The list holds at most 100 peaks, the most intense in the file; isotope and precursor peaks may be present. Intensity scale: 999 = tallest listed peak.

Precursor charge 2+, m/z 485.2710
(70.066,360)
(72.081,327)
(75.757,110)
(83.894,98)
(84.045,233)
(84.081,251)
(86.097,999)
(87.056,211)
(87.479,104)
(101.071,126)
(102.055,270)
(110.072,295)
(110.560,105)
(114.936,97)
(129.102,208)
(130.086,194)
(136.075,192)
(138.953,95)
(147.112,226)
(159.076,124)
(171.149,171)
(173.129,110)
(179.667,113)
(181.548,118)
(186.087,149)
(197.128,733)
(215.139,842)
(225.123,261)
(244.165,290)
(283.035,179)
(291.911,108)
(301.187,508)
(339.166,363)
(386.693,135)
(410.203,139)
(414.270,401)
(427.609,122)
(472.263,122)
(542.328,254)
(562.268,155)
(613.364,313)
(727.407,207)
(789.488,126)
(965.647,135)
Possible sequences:
- ELNAQLGPK, confident
Mass error: -1.7 ppm
Explained intensity: 64%
Bonds covered: 7 of 8
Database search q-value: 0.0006
Protein match: N-acyl-aromatic-L-amino acid amidohydrolase (LOC115583304, A0A671TVW0)
Position in protein: 92-100
Taxon: Sparus aurata
Neutral mass: 968.527 Da
Order not fixed by the main ion series: E1-L2
Assignments: y1 at 147.11 | y2 at 244.17 | y3 at 301.19 | y4 at 414.27 | y5 at 542.33 | y6 at 613.36 | y7 at 727.41 | y1-18 at 129.10 | y1-17 at 130.09 | b2-18 at 225.12 | b3-18 at 339.17 | b4-18 at 410.20 | a1 at 102.06 | a2 at 215.14 | int NA at 186.09 | imm P at 70.07 | imm E-18 at 84.05 | imm K-17 at 84.08 | imm L/I at 86.10 | imm N at 87.06 | imm Q at 101.07

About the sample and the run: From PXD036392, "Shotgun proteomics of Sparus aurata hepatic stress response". The biological material was derived from Sparus aurata. Sample conditions: material: liver; trial: hypoxia; time: 48 h. Protease used: trypsin. Instrument = Q Exactive.